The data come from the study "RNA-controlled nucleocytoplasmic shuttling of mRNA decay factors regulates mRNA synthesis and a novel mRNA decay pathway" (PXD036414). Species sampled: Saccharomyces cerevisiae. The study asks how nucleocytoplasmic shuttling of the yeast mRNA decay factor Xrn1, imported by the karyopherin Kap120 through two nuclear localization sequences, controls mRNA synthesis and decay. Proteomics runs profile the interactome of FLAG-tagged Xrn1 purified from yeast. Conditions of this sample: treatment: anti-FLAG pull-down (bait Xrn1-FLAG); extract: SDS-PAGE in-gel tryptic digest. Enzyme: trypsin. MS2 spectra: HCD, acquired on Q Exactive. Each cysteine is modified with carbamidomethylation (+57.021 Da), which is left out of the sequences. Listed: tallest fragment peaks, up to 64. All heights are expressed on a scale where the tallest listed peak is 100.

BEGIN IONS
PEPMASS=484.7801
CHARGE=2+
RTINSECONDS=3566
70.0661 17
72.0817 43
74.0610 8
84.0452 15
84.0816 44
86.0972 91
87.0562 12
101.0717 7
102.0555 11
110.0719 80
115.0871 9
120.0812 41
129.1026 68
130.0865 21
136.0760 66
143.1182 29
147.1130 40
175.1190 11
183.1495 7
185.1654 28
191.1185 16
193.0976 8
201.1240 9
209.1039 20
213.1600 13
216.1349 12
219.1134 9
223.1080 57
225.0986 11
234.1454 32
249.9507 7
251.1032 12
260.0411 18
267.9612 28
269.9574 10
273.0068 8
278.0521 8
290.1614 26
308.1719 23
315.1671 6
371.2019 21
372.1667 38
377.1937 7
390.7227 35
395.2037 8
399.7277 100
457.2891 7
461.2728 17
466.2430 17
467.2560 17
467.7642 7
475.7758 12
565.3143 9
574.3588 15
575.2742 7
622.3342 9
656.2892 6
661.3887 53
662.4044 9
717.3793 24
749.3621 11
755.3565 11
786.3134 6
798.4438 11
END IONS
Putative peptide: GIHSIGGISK
Estimated confidence: 99%
Elemental formula: C42H73N13O13
Calculated mass: 967.5451 Da
Matched intensity: 53%
Backbone bonds with an ion: 8 of 9
Precursor neutral mass: 967.546 Da
Interpreted peaks: [(84.0816, "immonium K-NH3"), (86.0972, "immonium L/I"), (110.0719, "immonium H"), (129.1026, "y1-H2O"), (130.0865, "y1-NH3"), (143.1182, "a2"), (147.1130, "y1"), (201.1240, "internal-SI"), (216.1349, "y2-H2O"), (225.0986, "internal-HS"), (234.1454, "y2"), (290.1614, "b3-H2O"), (308.1719, "b3"), (315.1671, "internal-SIGG"), (377.1937, "b4-H2O"), (390.7227, "y8-H2O++"), (395.2037, "b4"), (399.7277, "y8++"), (461.2728, "y5"), (475.7758, "parent-H2O++"), (565.3143, "b6"), (574.3588, "y6"), (622.3342, "b7"), (661.3887, "y7"), (798.4438, "y8")]